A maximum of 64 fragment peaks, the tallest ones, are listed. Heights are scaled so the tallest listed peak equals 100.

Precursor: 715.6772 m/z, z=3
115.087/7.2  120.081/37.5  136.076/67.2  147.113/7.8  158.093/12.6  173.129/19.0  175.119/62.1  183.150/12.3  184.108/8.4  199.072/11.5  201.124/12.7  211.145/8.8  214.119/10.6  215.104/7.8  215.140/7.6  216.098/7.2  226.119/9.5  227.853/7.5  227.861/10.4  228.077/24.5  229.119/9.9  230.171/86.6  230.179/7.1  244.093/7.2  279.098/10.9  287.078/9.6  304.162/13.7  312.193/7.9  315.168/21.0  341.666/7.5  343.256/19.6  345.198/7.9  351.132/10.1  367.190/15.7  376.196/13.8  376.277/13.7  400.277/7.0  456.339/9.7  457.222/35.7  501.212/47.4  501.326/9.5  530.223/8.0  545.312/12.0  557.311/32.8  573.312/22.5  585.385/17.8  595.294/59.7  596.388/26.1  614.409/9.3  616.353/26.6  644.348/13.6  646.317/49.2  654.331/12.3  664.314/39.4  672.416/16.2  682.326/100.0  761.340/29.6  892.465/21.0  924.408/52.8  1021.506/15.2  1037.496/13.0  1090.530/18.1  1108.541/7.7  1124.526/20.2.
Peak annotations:
| m/z | ion |
|---|---|
| 175.119 | y1 |
| 304.162 | y2 |
| 646.317 | y5 |
| 761.340 | y6 |
| 924.408 | y7 |
| 1037.496 | y8 |
| 1124.526 | y9 |
| 595.294 | b3 |
| 682.326 | b4 |
| 892.465 | b6 |
| 1021.506 | b7 |
| 1108.541 | b8 |
| 158.093 | y1-NH3 |
| 530.223 | y4-NH3 |
| 664.314 | b4-H2O |
| 1090.530 | b8-H2O |
| 654.331 | a4 |
| 173.129 | internal SL-CO |
| 183.150 | internal PL-CO |
| 201.124 | internal SL |
| 211.145 | internal PL |
| 214.119 | internal VN |
| 215.104 | internal DV |
| 216.098 | internal NE-CO |
| 244.093 | internal NE |
| 279.098 | internal YD |
| 136.076 | Y immonium |
| 230.171 | cleaved tag |
Matches:
1) (tmt)-SYDSPLESLYDVNEER, 0.99
Formula: C90[13C]4H142N21[15N]O35 | Precursor mass error: -0.7 ppm | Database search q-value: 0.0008 | Termini: one end was not made by the enzyme

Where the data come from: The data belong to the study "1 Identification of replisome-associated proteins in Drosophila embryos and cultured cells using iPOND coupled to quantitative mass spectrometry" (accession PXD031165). The sample was obtained from Drosophila melanogaster. Experimental condition: extract: iPOND streptavidin pull-down of EdU-labelled nascent chromatin; multiplexed conditions: EdU pulse and thymidine chase replicates. Proteolysis: trypsin. Acquired with HCD fragmentation.